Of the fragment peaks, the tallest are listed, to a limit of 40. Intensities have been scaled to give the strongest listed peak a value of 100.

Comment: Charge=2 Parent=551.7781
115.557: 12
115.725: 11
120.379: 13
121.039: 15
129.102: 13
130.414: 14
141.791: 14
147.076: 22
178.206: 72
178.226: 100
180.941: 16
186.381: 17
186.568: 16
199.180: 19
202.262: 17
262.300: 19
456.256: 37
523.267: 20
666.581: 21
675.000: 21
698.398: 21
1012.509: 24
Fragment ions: 147.076: y2 +GA, 456.256: b4, 698.398: b5 +K[+114.0429]
Ranked matches: {"DRIAK[+114.0429]EEGA": 0.90}
From protein: Large ribosomal subunit protein uL3 (RPL3, P39023)
Organism: Homo sapiens
Order not shown by the fragments: D1-A4, G8-A9

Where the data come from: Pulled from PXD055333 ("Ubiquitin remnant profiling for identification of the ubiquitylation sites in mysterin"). The biological material was derived from Homo sapiens. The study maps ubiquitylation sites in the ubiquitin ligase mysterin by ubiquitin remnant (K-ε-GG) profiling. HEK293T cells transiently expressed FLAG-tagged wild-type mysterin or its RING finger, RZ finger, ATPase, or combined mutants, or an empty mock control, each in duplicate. The sample: strain: HEK293T; material: cells; genotype: mysterin RZ finger mutant (H4509A) overexpression; extract: K-ε-GG ubiquitin remnant peptide enrichment. Proteins were proteolysed with trypsin. The instrument in this experiment was Orbitrap Fusion Lumos; ions were fragmented by HCD.